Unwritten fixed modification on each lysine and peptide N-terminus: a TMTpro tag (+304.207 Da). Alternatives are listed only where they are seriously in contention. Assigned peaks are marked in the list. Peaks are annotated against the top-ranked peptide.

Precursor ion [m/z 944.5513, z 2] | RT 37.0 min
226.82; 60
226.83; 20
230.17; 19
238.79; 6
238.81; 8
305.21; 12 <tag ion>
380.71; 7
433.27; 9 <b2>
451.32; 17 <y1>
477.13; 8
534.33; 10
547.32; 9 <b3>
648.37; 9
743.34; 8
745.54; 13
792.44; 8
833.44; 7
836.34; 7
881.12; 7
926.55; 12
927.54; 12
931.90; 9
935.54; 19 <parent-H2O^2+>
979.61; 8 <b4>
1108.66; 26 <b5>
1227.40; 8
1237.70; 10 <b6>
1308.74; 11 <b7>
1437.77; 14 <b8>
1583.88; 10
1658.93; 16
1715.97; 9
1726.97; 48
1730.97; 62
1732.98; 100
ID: GANKEEAEK
Conf.: very high
Chemical formula: C63[13C]21H141N15[15N]6O26
Precursor error: -0.1 ppm
Bonds covered: 7 of 8
Measured neutral mass: 1887.088 Da

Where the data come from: The digest was prepared with trypsin. Data acquired on Orbitrap Fusion Lumos.